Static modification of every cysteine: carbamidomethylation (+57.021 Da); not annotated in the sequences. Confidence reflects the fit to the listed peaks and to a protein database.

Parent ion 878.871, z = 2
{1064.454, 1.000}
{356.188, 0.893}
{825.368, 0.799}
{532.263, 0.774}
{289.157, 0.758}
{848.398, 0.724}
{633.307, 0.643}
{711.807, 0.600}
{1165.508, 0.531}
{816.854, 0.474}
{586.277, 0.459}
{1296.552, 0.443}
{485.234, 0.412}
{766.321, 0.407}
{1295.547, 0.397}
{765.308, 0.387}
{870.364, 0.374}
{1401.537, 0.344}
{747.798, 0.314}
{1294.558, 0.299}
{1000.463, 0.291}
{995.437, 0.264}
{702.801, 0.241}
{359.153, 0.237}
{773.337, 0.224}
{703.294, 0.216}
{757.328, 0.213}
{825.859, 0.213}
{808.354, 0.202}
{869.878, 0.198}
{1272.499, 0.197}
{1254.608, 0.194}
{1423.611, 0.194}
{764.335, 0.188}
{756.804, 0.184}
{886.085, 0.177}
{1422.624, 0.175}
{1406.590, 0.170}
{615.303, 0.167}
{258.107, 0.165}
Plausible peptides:
1) NIQETCM(diox)SQTGWNR [90%]
Mods: dioxidation on M7; Chemical formula: C69H109N23O27S2; Source protein: Glucose-6-phosphate 1-dehydrogenase X (G6pdx, Q00612); Residues: 153-166; Order taken from the database: N1-I2, C6-M7, S8-Q9, G11-W12, N13-R14
Assigned peaks:
356.19  b3
532.26  y4
289.16  y2
848.40  y7
633.31  y5
586.28  b5
485.23  b4
765.31  y12²⁺
870.36  precursor-NH3²⁺
1401.54  y11
359.15  QET internal
869.88  precursor-H2O²⁺
1272.50  y10
756.80  y12-NH3²⁺
615.30  y5-H2O
258.11  QE internal

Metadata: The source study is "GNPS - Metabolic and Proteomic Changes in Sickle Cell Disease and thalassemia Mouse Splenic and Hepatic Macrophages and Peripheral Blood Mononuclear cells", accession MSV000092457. The sample under study is from Mus musculus. Sample conditions: material: spleen macrophages; health: beta-thalassemia; genotype: Hbbth3/+ (heterozygous beta1/beta2 globin deletion). The digestion used trypsin. MS/MS acquired on timsTOF Pro 2.